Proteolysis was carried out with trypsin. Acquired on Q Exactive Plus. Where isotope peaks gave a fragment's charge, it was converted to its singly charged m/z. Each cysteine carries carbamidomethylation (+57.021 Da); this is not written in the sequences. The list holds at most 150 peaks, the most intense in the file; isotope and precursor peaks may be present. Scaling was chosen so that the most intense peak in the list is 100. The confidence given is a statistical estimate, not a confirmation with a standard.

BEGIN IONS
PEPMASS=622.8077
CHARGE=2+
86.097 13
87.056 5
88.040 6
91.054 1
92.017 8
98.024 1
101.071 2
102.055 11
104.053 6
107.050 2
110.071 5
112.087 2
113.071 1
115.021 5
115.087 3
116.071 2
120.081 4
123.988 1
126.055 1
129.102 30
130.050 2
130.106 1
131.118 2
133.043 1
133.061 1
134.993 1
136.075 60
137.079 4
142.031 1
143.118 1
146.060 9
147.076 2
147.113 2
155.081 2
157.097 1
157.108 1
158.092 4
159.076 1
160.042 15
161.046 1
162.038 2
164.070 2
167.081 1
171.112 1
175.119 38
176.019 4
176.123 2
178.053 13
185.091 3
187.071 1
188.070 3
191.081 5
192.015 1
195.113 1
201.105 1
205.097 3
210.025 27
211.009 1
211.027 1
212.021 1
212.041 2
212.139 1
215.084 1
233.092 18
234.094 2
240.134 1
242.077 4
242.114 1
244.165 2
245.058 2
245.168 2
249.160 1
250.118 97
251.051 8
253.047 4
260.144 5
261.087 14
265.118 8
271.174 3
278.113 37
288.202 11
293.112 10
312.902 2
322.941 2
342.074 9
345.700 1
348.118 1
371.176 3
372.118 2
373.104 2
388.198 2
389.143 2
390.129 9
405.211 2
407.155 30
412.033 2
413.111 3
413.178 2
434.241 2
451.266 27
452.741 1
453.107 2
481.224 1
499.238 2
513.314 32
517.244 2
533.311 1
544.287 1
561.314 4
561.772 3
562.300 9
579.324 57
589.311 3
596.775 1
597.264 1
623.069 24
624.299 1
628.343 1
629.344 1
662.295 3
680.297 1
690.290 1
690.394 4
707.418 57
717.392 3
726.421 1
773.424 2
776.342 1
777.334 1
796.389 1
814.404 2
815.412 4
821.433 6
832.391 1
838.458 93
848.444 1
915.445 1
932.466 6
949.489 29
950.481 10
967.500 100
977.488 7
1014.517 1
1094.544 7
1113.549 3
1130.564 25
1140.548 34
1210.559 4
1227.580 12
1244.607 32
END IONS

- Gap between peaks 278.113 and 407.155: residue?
  Observed 129.042, residue mass 129.043, matched to glutamate (E).

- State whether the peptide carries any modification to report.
  No, none to report.

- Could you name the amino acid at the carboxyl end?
  Arginine, written R.

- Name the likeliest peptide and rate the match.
  NYEMKQYLR (99%)

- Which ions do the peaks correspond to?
  y1 175.119, y2 288.202, y3 451.266, y4 579.324, y5 707.418, y6 838.458, y7 967.500, y8 1130.564, b2 278.113, b3 407.155, y1-H2O 157.108, y1-NH3 158.092, y2-NH3 271.174, y3-NH3 434.241, y4-H2O 561.314, y4-NH3 562.300, y5-NH3 690.394, y5-NH3++ 345.700, y6-NH3 821.433, y7-H2O 949.489, y7-NH3 950.481, b2-NH3 261.087, b3-H2O 389.143, b3-NH3 390.129, b6-H2O 776.342, a1 87.056, a2 250.118, precursor 1244.607, MK internal 260.144, YE-CO internal 265.118, YE internal 293.112, MKQ internal 388.198, QYL internal 405.211, EMKQ internal 517.244, Imm-L/I 86.097, Imm-Q 101.071, Imm-E 102.055, Imm-M 104.053, Imm-R-NH3 112.087, Imm-Y 136.075, Imm-Y isotope 137.079, y1 isotope 176.123

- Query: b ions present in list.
  b2 and b3.

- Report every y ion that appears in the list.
  y1, y2, y3, y4, y5, y6, y7 and y8.

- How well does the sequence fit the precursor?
  Calculated m/z: 622.8082; error: -0.9 ppm.